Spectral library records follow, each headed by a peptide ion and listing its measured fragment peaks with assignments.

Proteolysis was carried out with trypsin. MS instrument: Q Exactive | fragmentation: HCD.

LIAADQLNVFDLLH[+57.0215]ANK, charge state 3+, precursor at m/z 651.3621
136.075 28
147.112 12 y1
157.133 18
166.085 43
173.091 13
173.128 18
175.117 34
177.102 24
182.080 12
185.128 27
197.128 64
199.180 100 a2
201.122 14
215.138 84
223.107 39
225.122 20
227.174 29 b2
228.133 14
243.133 29
244.091 17
261.971 14
288.202 19
294.143 15
326.170 15
332.192 21 y3
354.163 20
401.284 21
447.216 23
472.321 65
495.215 13
526.272 21 y4
560.301 17
571.389 24
611.847 8
618.853 40
619.355 41
628.411 47
631.344 24
644.292 12
669.357 15
711.318 26
712.334 15
724.874 13
725.375 26
729.459 17
733.884 28
737.339 15
762.326 22
782.357 24
790.422 31
792.405 16 y13(2+)
843.498 20
845.946 34
846.931 17
848.372 13
854.943 66 y15-NH3(2+)
863.454 34 y15(2+)
864.444 14
867.461 15 y7
972.551 26
1014.527 36 y8
1085.629 16
1090.498 12
1227.642 28 y10
Estimated probability: 90%